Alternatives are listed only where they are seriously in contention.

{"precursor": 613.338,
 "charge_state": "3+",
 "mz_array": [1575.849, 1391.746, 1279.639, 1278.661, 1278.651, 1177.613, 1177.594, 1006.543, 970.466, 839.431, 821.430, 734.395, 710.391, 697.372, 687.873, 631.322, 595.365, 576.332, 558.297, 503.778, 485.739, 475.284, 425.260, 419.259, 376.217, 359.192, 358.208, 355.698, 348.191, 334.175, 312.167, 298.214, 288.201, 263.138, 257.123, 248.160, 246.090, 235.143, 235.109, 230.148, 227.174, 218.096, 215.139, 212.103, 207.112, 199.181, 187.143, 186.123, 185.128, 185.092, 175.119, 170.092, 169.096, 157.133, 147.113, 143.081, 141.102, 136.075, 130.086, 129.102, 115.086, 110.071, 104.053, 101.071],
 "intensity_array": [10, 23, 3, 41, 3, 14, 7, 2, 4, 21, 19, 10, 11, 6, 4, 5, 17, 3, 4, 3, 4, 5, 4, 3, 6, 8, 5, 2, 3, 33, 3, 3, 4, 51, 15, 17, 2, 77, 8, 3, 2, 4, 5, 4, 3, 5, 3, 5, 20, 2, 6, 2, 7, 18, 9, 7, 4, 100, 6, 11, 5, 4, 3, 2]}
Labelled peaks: imm Q = 101.071; y1-H2O = 129.102; y1-NH3 = 130.086; imm Y = 136.075; y1 = 147.113; int(AI-CO) = 157.133; int(AI) = 185.128; int(IT-CO) = 187.143; int(II-CO) = 199.181; int(YA-CO) = 207.112; int(IT) = 215.139; int(II) = 227.174; y2-H2O = 230.148; int(YA) = 235.109; a2 = 235.143; y2 = 248.160; b2 = 263.138; int(AII) = 298.214; b3 = 334.175; int(YAI) = 348.191; y3-H2O = 358.208; y3-NH3 = 359.192; y3 = 376.217; y4 = 475.284; y9++ = 503.778; y5 = 576.332; y12-NH3++ = 631.322; y7 = 734.395; y8 = 821.430; y9 = 1006.543; y11 = 1177.613; y12 = 1278.661; y13 = 1391.746; y15 = 1575.849
Likeliest peptide: VYAIITGNK[+57.0215]SGTTVQTK (90%)
Molecular formula: C80H136N22O27
Calculated monoisotopic mass: 1836.9945 Da
Intensity explained: 76%
Cleavages seen: 13 of 16
Measured neutral mass: 1836.992 Da

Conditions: Proteolysis was carried out with trypsin. Analysis was carried out on Q Exactive. Note that fragments of known charge are reported as if singly charged.